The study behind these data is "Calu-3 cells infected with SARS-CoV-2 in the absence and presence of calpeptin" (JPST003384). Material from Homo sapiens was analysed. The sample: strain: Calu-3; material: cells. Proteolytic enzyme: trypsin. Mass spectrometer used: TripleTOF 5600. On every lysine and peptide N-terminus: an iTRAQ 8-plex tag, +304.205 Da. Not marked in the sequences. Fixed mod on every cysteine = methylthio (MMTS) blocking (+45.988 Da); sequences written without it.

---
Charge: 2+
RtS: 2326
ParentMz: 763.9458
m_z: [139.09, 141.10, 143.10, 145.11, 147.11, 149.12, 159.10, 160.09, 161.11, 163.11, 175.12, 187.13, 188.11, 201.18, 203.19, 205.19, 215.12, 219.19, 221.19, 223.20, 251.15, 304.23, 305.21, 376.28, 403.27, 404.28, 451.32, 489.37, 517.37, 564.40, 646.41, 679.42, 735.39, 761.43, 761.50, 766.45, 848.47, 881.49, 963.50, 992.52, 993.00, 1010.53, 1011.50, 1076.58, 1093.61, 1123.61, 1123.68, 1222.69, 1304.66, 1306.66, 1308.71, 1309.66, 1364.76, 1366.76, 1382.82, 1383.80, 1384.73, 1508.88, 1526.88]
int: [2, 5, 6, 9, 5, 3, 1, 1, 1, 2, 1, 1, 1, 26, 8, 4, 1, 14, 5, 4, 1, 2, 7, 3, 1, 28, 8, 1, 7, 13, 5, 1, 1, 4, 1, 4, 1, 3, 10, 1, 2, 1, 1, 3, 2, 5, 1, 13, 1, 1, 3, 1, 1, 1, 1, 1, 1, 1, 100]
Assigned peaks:
- 451.32: y1 +K
- 564.40: y2 +L
- 679.42: y3 +D
- 766.45: y4 +S
- 881.49: y5 +D
- 1010.53: y6 +E
- 1123.61: y7 +L
- 404.28: b1 +V
- 517.37: b2 +L
- 646.41: b3 +E
- 761.43: b4 +D
- 848.47: b5 +S
- 963.50: b6 +D
- 1076.58: b7 +L
- 992.52: y6-H2O
- 376.28: a1
- 489.37: a2
- 1526.88: precursor
- 305.21: intact tag
Best hit: VLEDSDLK [0.99]
Cleavages seen: 7 of 7
From protein: Endoplasmic reticulum chaperone BiP (HSPA5, P11021)
Taxon: Homo sapiens
Observed mass: 1525.877 Da
Order not fixed by the main ion series: none